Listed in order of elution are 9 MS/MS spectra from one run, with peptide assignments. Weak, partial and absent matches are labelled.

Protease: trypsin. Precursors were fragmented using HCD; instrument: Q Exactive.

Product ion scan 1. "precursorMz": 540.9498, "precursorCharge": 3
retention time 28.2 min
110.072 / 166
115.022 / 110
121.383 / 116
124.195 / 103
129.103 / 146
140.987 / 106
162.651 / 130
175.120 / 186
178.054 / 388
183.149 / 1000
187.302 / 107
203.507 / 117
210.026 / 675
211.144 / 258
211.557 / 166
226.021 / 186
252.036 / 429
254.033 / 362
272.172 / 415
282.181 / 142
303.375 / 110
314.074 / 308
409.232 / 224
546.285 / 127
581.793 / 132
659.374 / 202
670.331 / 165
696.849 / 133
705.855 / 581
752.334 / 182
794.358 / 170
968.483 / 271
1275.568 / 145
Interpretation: PIANGSLGHDIHHPR
Conf.: 99%
Explained peaks: 110.072 is imm H | 175.120 is y1 | 183.149 is a2 | 211.144 is b2 | 272.172 is y2 | 282.181 is b3 | 409.232 is y3 | 546.285 is y4 | 659.374 is y5 | 670.331 is y12 2+ | 696.849 is y13-H2O 2+ | 705.855 is y13 2+ | 968.483 is y8

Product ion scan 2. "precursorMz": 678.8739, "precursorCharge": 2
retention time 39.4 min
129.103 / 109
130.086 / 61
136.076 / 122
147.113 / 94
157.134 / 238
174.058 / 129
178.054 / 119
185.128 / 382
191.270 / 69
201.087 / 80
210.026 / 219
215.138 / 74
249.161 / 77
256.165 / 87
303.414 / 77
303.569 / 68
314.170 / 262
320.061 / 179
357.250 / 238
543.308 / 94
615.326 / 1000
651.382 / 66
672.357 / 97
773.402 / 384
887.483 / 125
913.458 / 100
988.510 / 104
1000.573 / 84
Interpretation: LAELRTEGEPIK via the M+1 peak
Conf.: 90%
Explained peaks: 129.103 is y1-H2O | 130.086 is y1-NH3 | 147.113 is y1 | 157.134 is a2 | 185.128 is b2 | 314.170 is b3 | 357.250 is y3 | 543.308 is y5 | 672.357 is y6 | 773.402 is y7

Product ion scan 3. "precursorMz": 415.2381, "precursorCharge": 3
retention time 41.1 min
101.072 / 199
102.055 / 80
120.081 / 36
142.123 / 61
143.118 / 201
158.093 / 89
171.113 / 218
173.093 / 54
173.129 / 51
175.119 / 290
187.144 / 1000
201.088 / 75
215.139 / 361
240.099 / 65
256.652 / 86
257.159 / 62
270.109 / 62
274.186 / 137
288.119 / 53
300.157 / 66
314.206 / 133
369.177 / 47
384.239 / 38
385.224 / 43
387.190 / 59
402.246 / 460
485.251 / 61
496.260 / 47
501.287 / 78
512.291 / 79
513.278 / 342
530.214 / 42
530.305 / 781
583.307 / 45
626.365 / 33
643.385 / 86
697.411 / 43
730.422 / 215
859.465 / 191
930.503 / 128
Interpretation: TIVAESLQQVR
Conf.: 99%
Explained peaks: 101.072 is imm Q | 102.055 is imm E | 143.118 is internal VA-CO | 158.093 is y1-NH3 | 171.113 is internal VA | 173.093 is internal AE-CO | 175.119 is y1 | 187.144 is a2 | 201.088 is internal AE | 215.139 is b2 | 257.159 is y2-NH3 | 270.109 is internal AES-H2O | 274.186 is y2 | 288.119 is internal AES | 300.157 is internal VAE | 314.206 is b3 | 384.239 is y3-H2O | 385.224 is y3-NH3 | 387.190 is internal VAES | 402.246 is y3 | 512.291 is y4-H2O | 513.278 is y4-NH3 | 530.305 is y4 | 583.307 is b6-H2O | 626.365 is y5-NH3 | 643.385 is y5 | 730.422 is y6 | 859.465 is y7 | 930.503 is y8

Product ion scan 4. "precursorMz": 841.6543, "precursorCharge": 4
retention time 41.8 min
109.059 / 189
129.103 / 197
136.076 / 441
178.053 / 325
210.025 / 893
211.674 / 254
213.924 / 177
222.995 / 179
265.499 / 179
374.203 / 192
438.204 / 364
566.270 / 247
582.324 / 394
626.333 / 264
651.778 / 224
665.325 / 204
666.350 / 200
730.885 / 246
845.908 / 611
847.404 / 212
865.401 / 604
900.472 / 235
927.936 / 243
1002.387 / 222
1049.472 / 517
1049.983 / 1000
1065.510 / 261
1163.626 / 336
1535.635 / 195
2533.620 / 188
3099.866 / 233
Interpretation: KVEPKPQEVQPAEDDYEDLSTVEAVQSM(ox)GK via the M+1 peak
Conf.: 90%
Explained peaks: 129.103 is y1-H2O | 136.076 is imm Y | 374.203 is y4-CH4SO | 438.204 is y4 | 566.270 is y5 | 582.324 is b10 2+ | 665.325 is y6 | 730.885 is b13 2+ | 845.908 is b15 2+ | 847.404 is y8-H2O | 865.401 is y8 | 900.472 is y9-CH4SO | 1049.472 is b18 2+ | 1065.510 is y10 | 1163.626 is b10

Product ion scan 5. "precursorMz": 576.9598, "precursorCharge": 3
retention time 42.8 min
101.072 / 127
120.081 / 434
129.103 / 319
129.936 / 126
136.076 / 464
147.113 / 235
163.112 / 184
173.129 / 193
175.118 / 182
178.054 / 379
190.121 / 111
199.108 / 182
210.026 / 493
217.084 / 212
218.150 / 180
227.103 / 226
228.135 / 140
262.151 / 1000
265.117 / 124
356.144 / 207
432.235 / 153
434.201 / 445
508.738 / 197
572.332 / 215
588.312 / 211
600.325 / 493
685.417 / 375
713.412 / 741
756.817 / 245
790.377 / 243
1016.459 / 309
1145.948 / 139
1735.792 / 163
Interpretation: QRFPALPEENIGN(deam)SR
Conf.: 98%
Explained peaks: 101.072 is a1 | 120.081 is imm F | 175.118 is y1 | 199.108 is internal PE-CO | 227.103 is internal PE | 228.135 is internal NI | 262.151 is y2 | 356.144 is internal PEE | 432.235 is b3 | 434.201 is y4 | 508.738 is y9 2+ | 572.332 is a5 | 600.325 is b5 | 685.417 is a6 | 713.412 is b6 | 790.377 is y7 | 1016.459 is y9

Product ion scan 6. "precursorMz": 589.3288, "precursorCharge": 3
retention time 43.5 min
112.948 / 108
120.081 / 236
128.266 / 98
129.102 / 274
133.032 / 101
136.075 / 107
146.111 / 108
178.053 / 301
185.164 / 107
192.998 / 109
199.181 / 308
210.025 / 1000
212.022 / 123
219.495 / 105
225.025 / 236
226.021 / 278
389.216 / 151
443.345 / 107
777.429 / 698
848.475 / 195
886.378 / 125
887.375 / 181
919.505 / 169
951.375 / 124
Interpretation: VSVTGVFRAAPATVHPR via the M+1 peak
Conf.: 45%
Explained peaks: 120.081 is imm F | 389.216 is y7 2+ | 777.429 is y7 | 848.475 is y8 | 919.505 is y9

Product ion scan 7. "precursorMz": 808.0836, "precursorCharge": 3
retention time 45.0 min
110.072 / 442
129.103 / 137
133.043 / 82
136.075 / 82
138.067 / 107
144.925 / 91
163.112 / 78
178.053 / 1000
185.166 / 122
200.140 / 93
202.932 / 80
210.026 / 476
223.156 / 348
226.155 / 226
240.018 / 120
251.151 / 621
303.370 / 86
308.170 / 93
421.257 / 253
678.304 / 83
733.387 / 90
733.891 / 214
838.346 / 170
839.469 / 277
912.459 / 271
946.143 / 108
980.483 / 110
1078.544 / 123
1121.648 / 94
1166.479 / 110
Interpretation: HLGIPKPFGPVIN(deam)GRC(cam)C(cam)LEEK
Conf.: 80%
Explained peaks: 110.072 is imm H | 129.103 is y1-H2O | 133.043 is imm C(cam) | 223.156 is a2 | 251.151 is b2 | 308.170 is b3 | 421.257 is b4 | 678.304 is y5 | 838.346 is y6 | 1166.479 is y9

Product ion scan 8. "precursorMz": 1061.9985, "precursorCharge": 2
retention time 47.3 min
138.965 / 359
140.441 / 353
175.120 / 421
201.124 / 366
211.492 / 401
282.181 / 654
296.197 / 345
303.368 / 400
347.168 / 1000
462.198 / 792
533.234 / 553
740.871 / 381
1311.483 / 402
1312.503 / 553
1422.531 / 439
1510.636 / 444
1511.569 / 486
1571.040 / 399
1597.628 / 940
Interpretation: VLSILSAQC(cam)NGC(cam)STVAN(deam)GDR
Conf.: 90%
Explained peaks: 175.120 is y1 | 201.124 is internal LS | 282.181 is b3-H2O | 347.168 is y3 | 462.198 is y4 | 533.234 is y5 | 1422.531 is y13-NH3 | 1597.628 is y15

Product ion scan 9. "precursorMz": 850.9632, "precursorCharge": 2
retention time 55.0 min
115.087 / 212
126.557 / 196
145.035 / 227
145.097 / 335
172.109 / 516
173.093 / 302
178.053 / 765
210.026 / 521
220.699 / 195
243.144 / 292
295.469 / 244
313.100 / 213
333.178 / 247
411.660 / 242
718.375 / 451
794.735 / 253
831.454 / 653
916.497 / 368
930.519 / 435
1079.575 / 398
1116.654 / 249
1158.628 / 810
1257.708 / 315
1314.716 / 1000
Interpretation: TAGRGVDLVLNSLAADK via the M+1 peak
Conf.: 90%
Explained peaks: 145.097 is a2 | 173.093 is b2 | 333.178 is y3 | 718.375 is y7 | 831.454 is y8 | 930.519 is y9 | 1079.575 is b11-NH3 | 1158.628 is y11 | 1257.708 is y12 | 1314.716 is y13